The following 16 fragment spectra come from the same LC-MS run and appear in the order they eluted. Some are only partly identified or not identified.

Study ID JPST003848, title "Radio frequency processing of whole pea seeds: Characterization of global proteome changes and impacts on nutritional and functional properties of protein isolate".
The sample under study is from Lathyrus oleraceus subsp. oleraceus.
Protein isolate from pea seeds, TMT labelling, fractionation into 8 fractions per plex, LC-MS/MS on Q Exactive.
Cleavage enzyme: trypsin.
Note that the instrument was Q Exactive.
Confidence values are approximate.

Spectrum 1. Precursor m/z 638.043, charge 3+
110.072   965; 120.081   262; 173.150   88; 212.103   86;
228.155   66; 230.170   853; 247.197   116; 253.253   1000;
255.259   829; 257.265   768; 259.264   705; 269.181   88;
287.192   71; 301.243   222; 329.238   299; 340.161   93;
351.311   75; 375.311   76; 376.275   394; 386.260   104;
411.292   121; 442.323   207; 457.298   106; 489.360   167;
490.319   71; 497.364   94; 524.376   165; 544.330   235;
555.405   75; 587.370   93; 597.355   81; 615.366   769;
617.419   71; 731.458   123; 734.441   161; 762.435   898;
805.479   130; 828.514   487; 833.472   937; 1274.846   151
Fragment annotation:
imm H 110.07
imm F 120.08
int(PN) 212.10
tag ion 230.17
b_1 287.19
int(PNQ) 340.16
y_1 376.28
b_2 386.26
b_3 457.30
y_2 489.36
b_4 544.33
a_5 587.37
b_5-H2O 597.36
b_5 615.37
y_3 617.42
y_4 731.46
a_6 734.44
b_6 762.44
a_7 805.48
y_5 828.51
b_7 833.47
Likeliest peptide: (+229.16)-GVASAFAHLPNQLK(+229.16) via the M+1 peak
Conf.: 0.99

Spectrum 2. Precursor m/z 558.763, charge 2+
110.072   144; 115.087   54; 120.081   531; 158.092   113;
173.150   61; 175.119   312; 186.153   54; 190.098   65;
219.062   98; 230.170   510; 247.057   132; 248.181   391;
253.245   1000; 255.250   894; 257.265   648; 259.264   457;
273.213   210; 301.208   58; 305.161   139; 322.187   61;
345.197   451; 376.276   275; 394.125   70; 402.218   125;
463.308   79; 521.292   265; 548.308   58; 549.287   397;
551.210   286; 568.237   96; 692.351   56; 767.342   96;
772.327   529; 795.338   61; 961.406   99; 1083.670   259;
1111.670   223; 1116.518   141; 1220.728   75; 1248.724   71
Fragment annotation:
imm F 120.08
y_1-NH3 158.09
y_1 175.12
tag ion 230.17
y_2-NH3 305.16
y_2 322.19
b_1 345.20
int(FPC[+45.9877]) 394.13
b_2 402.22
a_3 521.29
b_3 549.29
y_4-NH3 551.21
y_4 568.24
a_5 767.34
y_6 772.33
b_5 795.34
p 1116.52
Likeliest peptide: [+229.1629]-N[+0.9840]GFPC[+45.9877]FR
Conf.: 0.85

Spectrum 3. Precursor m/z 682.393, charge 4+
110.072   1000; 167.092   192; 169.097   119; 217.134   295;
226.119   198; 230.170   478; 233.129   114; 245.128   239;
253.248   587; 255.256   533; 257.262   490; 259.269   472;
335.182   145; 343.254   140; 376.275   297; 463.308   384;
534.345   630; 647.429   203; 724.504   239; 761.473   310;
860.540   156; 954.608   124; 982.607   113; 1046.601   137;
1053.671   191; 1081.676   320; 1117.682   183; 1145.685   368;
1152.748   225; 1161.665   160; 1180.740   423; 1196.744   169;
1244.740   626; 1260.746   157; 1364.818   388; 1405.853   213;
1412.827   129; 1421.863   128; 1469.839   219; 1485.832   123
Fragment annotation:
imm H 110.07
int(PAG) 226.12
tag ion 230.17
b_1 343.25
y_1 376.28
y_2 463.31
y_3 534.35
y_4 647.43
y_5 761.47
y_6 860.54
b_8 1161.67
Likeliest peptide: (+229.16)-LRPGVM(+31.99)FVVPAGHPFVNIASK(+229.16)
Conf.: 0.85

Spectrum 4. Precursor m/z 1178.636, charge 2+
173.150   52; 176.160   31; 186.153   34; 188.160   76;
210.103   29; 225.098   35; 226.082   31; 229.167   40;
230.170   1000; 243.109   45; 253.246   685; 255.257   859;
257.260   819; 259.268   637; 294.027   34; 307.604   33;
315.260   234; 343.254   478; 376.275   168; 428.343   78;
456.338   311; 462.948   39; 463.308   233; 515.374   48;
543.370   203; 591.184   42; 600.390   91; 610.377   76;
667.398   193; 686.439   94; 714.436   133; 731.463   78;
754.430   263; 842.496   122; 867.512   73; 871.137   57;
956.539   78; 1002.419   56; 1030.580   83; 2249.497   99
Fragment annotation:
tag ion 230.17
a_1 315.26
b_1 343.25
y_1 376.28
a_2 428.34
b_2 456.34
y_2 463.31
a_3 515.37
b_3 543.37
b_4 600.39
y_3 610.38
y_4 667.40
a_5 686.44
b_5 714.44
y_5 754.43
b_6 842.50
y_6 867.51
b_7 956.54
y_7 1030.58
Likeliest peptide: (+229.16)-LLSGNQNQQNYLSGFSK(+229.16)
Conf.: 0.99

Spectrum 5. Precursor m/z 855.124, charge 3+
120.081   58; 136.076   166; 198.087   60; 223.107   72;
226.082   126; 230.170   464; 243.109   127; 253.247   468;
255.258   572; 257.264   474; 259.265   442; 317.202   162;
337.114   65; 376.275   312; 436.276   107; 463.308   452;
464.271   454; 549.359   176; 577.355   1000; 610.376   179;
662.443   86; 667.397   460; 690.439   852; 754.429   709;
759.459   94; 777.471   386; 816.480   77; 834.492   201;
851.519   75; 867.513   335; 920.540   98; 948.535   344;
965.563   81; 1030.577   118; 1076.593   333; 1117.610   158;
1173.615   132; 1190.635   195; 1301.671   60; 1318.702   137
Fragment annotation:
imm F 120.08
imm Y 136.08
tag ion 230.17
int(NQ) 243.11
b_1 317.20
y_1 376.28
a_2 436.28
y_2 463.31
b_2 464.27
a_3 549.36
b_3 577.36
y_3 610.38
a_4 662.44
y_4 667.40
b_4 690.44
y_5 754.43
b_5-H2O 759.46
b_5 777.47
b_6-H2O 816.48
b_6 834.49
y_6 867.51
a_7 920.54
b_7 948.54
y_7 1030.58
b_8 1076.59
y_8 1117.61
b_9-NH3 1173.62
b_9 1190.64
b_10-NH3 1301.67
b_10 1318.70
Likeliest peptide: (+229.16)-SFLLSGNQNQQSYLSGFSK(+229.16)
Conf.: 0.99

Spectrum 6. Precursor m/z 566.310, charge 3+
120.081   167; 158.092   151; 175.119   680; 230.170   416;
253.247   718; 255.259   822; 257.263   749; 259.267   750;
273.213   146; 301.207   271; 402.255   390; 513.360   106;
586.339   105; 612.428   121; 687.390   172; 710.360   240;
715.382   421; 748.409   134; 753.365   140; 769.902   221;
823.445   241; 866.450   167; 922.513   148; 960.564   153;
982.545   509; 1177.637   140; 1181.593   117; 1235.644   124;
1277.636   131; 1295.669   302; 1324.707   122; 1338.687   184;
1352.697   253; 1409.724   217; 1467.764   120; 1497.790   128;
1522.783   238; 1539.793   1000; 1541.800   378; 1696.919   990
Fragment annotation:
imm F 120.08
y_1-NH3 158.09
y_1 175.12
tag ion 230.17
a_1 273.21
b_1 301.21
b_2 402.26
b_4 586.34
y_7 748.41
y_9 960.56
y_11-NH3 1181.59
y_12 1295.67
a_11 1324.71
b_11 1352.70
b_12 1409.72
p 1696.92
Likeliest peptide: (+229.16)-ATPSEVLANAFGLR + a sodium ion in place of a proton (+21.982 Da) (site open)
Conf.: 0.90

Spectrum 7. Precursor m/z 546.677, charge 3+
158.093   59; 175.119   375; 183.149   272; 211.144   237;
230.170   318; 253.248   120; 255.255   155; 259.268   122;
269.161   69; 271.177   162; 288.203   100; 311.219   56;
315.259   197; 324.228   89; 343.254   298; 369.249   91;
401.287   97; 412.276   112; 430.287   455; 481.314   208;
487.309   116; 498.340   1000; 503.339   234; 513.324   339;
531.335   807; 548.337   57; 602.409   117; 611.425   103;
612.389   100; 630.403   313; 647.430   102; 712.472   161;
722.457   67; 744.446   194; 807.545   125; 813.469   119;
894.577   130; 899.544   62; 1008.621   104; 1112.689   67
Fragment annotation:
y_1-NH3 158.09
y_1 175.12
int(LP-CO) 183.15
int(LP) 211.14
tag ion 230.17
y_2-NH3 271.18
y_2 288.20
a_1 315.26
int(LPI) 324.23
b_1 343.25
y_3 401.29
b_2-H2O 412.28
b_2 430.29
y_4-NH3 481.31
y_4 498.34
a_3 503.34
b_3-H2O 513.32
b_3 531.34
a_4 602.41
y_5 611.43
b_4-H2O 612.39
b_4 630.40
y_6 712.47
b_5 744.45
y_7-H2O 807.55
b_6 813.47
y_8 894.58
y_9 1008.62
Likeliest peptide: (+229.16)-ISTVNS(-18.01)LTLPILR
Conf.: 0.70
Competing matches: (+229.16)-ISTVNSLT(-18.01)LPILR (confidence 0.10)

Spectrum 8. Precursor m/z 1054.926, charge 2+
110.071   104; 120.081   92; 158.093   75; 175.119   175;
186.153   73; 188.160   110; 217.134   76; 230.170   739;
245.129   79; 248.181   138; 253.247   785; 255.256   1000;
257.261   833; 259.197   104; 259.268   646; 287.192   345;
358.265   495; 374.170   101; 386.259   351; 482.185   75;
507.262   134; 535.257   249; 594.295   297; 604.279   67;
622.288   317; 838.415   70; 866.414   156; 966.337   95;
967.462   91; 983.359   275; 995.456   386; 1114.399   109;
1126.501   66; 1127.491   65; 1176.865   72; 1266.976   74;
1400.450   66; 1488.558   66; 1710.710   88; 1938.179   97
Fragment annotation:
imm F 120.08
y_1-NH3 158.09
y_1 175.12
tag ion 230.17
a_1 259.20
b_1 287.19
a_2 358.27
int(PFE) 374.17
b_2 386.26
y_4 482.19
a_3 507.26
b_3 535.26
a_4 594.30
b_4-H2O 604.28
b_4 622.29
a_6 838.42
b_6 866.41
y_9-NH3 966.34
a_7 967.46
y_9 983.36
b_7 995.46
y_10 1114.40
b_8 1126.50
Likeliest peptide: [+229.1629]-GVC[+45.9877]SPFEMPPC[+45.9877]GTSAC[+45.9877]R
Conf.: 0.90

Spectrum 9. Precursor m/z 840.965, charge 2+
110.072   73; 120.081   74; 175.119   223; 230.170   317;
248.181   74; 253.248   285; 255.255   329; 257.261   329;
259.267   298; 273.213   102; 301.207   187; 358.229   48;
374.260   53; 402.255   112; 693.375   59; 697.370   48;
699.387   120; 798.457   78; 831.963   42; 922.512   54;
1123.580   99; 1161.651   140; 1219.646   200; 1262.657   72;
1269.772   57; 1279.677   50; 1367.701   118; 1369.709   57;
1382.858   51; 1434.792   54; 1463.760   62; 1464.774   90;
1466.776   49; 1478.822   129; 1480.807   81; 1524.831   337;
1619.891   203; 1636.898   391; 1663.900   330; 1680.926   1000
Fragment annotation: no assignments
Likeliest peptide: unassigned

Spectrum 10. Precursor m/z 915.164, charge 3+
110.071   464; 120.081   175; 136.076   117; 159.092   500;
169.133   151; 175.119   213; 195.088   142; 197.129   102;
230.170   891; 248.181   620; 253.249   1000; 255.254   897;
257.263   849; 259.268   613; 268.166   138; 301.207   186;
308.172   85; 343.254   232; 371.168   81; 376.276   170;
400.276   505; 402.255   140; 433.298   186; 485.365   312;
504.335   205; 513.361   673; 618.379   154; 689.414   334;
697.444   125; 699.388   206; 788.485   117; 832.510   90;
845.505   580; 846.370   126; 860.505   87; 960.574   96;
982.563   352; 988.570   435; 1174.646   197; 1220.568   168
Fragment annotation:
imm H 110.07
imm Y 136.08
imm W 159.09
int(HG) 195.09
tag ion 230.17
int(GIP) 268.17
int(LHG) 308.17
b_1 343.25
y_1 376.28
b_2 400.28
y_2 433.30
a_3 485.37
y_3 504.34
b_3 513.36
y_4 618.38
y_5 689.41
b_5 697.44
y_6 788.49
a_6 832.51
y_7 845.51
b_6 860.51
a_7 960.57
y_8 982.56
b_7 988.57
b_8 1174.65
Likeliest peptide: (+229.16)-LGIPSYQWWSEALHGVANAGK(+229.16) via the M+1 peak
Conf.: 0.99

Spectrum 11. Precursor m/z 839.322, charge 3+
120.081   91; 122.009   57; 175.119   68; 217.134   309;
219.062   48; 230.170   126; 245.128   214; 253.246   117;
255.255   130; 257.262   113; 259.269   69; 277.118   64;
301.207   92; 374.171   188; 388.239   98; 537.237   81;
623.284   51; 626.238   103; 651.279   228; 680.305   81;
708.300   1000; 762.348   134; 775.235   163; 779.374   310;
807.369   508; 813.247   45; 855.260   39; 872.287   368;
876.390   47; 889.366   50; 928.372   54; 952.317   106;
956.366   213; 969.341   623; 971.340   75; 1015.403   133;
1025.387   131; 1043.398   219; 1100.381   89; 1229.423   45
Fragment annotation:
imm F 120.08
y_1 175.12
int(PF-CO) 217.13
tag ion 230.17
int(PF) 245.13
int(FE) 277.12
b_1 301.21
int(PFE) 374.17
b_2 388.24
b_3 537.24
a_4 623.28
y_6 626.24
b_4 651.28
a_5 680.31
b_5 708.30
y_7 775.24
a_6 779.37
b_6 807.37
y_8-NH3 855.26
y_8 872.29
a_7 928.37
y_9-NH3 952.32
b_7 956.37
y_9 969.34
a_8 1015.40
b_8-H2O 1025.39
b_8 1043.40
y_10 1100.38
y_11 1229.42
Likeliest peptide: [+229.1629]-ASC[+45.9877]NGVC[+45.9877]SPFEMPPC[+45.9877]GSSAC[+45.9877]R
Conf.: 0.90

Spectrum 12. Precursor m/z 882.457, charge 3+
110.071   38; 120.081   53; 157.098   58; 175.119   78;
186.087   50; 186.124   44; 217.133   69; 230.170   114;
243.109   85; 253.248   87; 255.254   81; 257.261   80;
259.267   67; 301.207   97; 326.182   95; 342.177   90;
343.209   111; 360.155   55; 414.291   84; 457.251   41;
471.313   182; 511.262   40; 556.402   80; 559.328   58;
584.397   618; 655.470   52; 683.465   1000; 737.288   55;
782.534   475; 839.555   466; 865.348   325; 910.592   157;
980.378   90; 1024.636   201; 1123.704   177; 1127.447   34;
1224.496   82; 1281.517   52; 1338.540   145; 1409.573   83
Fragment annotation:
imm F 120.08
int(VG) 157.10
y_1 175.12
int(AN) 186.09
tag ion 230.17
int(GAN) 243.11
b_1 301.21
y_3-NH3 326.18
int(VGAN) 342.18
y_3 343.21
int(PFD) 360.16
b_2 414.29
y_4 457.25
b_3 471.31
a_4 556.40
b_4 584.40
a_5 655.47
b_5 683.47
y_6 737.29
b_6 782.53
b_7 839.56
y_8 865.35
b_8 910.59
y_9 980.38
b_9 1024.64
b_10 1123.70
y_10 1127.45
y_11 1224.50
y_12 1281.52
y_13 1338.54
y_14 1409.57
Likeliest peptide: [+229.1629]-AIGLVVGANVLAGGPFDGAC[+45.9877]MNPAR
Conf.: 0.90

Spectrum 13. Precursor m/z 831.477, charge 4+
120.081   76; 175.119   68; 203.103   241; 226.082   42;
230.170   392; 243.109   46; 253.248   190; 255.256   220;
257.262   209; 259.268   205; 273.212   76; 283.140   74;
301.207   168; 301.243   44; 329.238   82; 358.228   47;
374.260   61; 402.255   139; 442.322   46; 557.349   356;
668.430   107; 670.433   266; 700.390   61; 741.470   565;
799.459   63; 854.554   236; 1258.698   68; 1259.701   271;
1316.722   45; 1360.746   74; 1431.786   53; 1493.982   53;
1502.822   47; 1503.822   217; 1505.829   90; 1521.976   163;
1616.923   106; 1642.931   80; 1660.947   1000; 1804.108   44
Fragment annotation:
imm F 120.08
y_2 203.10
tag ion 230.17
int(PGQ) 283.14
a_1 301.24
b_1 329.24
b_2 442.32
b_3 557.35
int(PVNK(+229.16)) 668.43
b_4 670.43
b_5 741.47
b_6 854.55
a_10 1493.98
b_10 1521.98
b_13 1804.11
Likeliest peptide: (+229.16)-VLDLAIPVNK(+229.16)PGQLQSFLLSGTQNQPS
Conf.: 0.90

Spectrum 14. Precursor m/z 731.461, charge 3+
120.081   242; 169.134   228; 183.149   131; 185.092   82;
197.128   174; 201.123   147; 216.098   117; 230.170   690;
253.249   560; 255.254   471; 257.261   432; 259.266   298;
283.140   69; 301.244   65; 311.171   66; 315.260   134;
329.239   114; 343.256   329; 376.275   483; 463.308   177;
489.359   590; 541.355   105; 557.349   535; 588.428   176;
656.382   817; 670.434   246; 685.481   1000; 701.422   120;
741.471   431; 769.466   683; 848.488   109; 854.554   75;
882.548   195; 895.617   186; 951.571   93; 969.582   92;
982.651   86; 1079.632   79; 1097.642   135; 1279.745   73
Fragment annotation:
int(PV-CO) 169.13
int(SP) 185.09
int(PV) 197.13
int(LS) 201.12
int(SQ) 216.10
tag ion 230.17
a_1 315.26
b_1 343.26
y_1 376.28
y_2 489.36
b_3 541.36
y_3 588.43
b_4 656.38
y_4 685.48
a_5 741.47
b_5 769.47
a_6 854.55
b_6 882.55
y_6 895.62
b_7-H2O 951.57
b_7 969.58
y_7 982.65
b_8-H2O 1079.63
b_8 1097.64
b_10-H2O 1279.75
Likeliest peptide: (+229.16)-LPTN(+0.98)ILSQISPLPVLK(+229.16)
Conf.: 0.99

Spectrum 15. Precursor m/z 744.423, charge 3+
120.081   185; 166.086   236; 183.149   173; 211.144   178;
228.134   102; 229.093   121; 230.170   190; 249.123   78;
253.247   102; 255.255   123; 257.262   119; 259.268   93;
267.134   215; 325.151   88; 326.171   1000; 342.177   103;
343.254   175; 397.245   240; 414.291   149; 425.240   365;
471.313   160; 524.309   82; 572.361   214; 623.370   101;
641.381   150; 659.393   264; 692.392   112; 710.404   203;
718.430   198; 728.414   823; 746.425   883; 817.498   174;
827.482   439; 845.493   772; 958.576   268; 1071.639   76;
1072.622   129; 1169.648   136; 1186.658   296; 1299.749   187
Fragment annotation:
imm F 120.08
y_1 166.09
int(LP-CO) 183.15
int(LP) 211.14
int(IN) 228.13
int(NN) 229.09
tag ion 230.17
y_2-H2O 249.12
y_2 267.13
int(PLD) 326.17
int(INN) 342.18
b_1 343.25
b_2 414.29
int(PLDV) 425.24
b_3 471.31
int(PLDVV) 524.31
b_4 572.36
b_5-H2O 641.38
b_5 659.39
a_6 718.43
b_6-H2O 728.41
b_6 746.43
a_7 817.50
b_7-H2O 827.48
b_7 845.49
b_8 958.58
b_9 1072.62
b_10 1186.66
b_11 1299.75
Likeliest peptide: (+229.16)-LAGTSSVINNLPLDVVAATF
Conf.: 0.99

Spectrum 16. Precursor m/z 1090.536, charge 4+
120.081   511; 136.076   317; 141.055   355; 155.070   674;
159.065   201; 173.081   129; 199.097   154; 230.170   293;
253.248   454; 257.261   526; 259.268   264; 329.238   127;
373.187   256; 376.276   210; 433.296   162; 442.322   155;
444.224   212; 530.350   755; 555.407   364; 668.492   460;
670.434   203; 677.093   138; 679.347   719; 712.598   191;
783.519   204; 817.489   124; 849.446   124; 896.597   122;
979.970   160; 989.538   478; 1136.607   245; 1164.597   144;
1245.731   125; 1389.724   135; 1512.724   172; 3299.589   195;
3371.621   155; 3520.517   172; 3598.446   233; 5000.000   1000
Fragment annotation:
imm F 120.08
imm Y 136.08
tag ion 230.17
b_1 329.24
int(PFQ) 373.19
y_1 376.28
y_2 433.30
b_2 442.32
int(PFQA) 444.22
y_3 530.35
b_3 555.41
b_4 668.49
y_4 679.35
b_5 817.49
y_6 849.45
b_7 989.54
b_8 1136.61
y_9 1164.60
Likeliest peptide: [+229.1629]-VLLLC[+45.9877]GDFM[+15.9949]EDYEAMVPFQALQAFGITVDAVC[+45.9877]PGK[+229.1629] via the M+2 peak
Conf.: 0.40
Competing matches: [+229.1629]-VLLLC[+45.9877]GDFMEDYEAM[+15.9949]VPFQALQAFGITVDAVC[+45.9877]PGK[+229.1629] via the M+2 peak (confidence 0.30); [+229.1629]-VLLLC[+45.9877]GDFMEDYEAMVP[+15.9949]FQALQAFGITVDAVC[+45.9877]PGK[+229.1629] via the M+2 peak (confidence 0.05); [+229.1629]-VLLLC[+45.9877]GDFM[+15.9949]EDYEAMVPFQALQ[+0.9840]AFGITVDAVC[+45.9877]PGK[+229.1629] via the M+1 peak (confidence 0.05)